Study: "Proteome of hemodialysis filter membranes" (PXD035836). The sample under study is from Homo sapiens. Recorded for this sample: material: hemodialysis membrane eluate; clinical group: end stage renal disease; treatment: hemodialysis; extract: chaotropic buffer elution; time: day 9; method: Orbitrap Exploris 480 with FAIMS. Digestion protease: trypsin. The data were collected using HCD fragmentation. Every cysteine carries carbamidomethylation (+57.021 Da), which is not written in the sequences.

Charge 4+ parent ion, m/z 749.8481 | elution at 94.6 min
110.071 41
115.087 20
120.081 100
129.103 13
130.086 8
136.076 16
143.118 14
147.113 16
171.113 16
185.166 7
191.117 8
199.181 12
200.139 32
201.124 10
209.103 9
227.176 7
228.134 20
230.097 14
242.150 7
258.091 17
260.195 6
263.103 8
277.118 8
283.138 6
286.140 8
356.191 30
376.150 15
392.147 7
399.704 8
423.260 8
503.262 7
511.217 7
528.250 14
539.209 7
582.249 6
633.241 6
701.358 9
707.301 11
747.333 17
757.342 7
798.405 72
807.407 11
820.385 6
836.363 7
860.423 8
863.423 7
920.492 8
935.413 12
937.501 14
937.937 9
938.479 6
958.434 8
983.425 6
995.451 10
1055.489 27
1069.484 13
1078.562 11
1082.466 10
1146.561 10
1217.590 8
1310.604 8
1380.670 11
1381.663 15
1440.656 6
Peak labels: 110.071 [immonium H], 120.081 [immonium F], 129.103 [y1-H2O], 130.086 [y1-NH3], 136.076 [immonium Y], 147.113 [y1], 200.139 [a2], 228.134 [b2], 230.097 [int. PC-CO], 242.150 [int. LQ], 258.091 [int. PC], 260.195 [y2], 263.103 [int. FD], 277.118 [int. FE], 356.191 [b3], 376.150 [int. PYD], 392.147 [int. FED], 399.704 [y6++], 423.260 [y3], 503.262 [b4], 528.250 [y8++], 701.358 [y5], 747.333 [b6], 798.405 [y6], 860.423 [b7], 937.937 [y15++], 958.434 [y7], 995.451 [y16++], 1055.489 [y8], 1217.590 [b10-H2O], 1380.670 [y11], 1381.663 [y11 iso1]
Putative peptide: NLQFEDIFDIEDHPEVPCPYDYIK
Estimated probability: 99%
Modified residues: only the fixed ones | Calculated mass: 2995.3586 Da | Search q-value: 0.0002 | Protein: Mannan-binding lectin serine protease 1 (MASP1, P48740) | Location: 225-248 | Neutral mass: 2995.363 Da | Termini: one end was not made by the enzyme | Stretches of unproven order: N1-L2, E5-D6, I10-H13, P14-V16, Y20-D21